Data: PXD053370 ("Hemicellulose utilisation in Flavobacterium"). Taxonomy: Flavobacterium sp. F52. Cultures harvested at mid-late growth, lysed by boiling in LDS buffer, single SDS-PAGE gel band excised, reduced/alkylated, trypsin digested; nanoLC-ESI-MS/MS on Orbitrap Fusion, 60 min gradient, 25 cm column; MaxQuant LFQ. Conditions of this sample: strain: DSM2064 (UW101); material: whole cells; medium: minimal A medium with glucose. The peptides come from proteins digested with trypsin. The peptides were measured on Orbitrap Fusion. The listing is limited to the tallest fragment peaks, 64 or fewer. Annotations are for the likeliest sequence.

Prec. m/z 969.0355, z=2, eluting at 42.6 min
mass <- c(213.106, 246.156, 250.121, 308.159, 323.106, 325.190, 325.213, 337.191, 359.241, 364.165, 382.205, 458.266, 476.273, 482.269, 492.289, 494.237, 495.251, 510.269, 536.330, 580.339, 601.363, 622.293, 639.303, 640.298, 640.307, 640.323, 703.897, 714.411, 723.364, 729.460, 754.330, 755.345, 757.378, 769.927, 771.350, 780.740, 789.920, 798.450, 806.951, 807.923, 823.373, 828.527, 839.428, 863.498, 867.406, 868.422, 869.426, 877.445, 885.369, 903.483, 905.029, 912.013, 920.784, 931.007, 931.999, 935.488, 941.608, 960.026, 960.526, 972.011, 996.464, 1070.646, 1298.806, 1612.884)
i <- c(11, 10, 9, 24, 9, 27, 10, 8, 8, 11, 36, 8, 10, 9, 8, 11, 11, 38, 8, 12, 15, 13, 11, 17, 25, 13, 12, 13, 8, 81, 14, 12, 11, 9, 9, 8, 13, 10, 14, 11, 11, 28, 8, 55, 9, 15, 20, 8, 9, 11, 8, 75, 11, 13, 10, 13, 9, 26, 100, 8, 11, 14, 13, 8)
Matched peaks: 246.156 y2 +AR, 359.241 y3 +I, 601.363 y5 +EI, 729.460 y6 +K, 828.527 y7 +V, 941.608 y8 +I, 1070.646 y9 +E, 714.411 y12++ +EDI, 1612.884 y14 +GQ, 806.951 y14++, 863.498 y15++ +L, 912.013 y16++ +P, 325.190 b3 +NPL, 382.205 b4 +G, 510.269 b5 +Q, 639.303 b6 +E, 754.330 b7 +D, 867.406 b8 +I, 996.464 b9 +E, 789.920 b14++, 769.927 y13-NH3++, 798.450 y14-NH3++, 308.159 b3-NH3, 622.293 b6-NH3, 482.269 a5, 839.428 a8, 960.026 precursor-H2O++, 960.526 precursor-NH3++
Assignment: NPLGQEDIEIVKEIIAR 99%
PTMs: none
Chemical formula: C85H145N23O28
Mass error: -3.4 ppm
Share of listed intensity explained: 63%
Bond coverage: 14 of 16
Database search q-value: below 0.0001
Precursor neutral mass: 1936.056 Da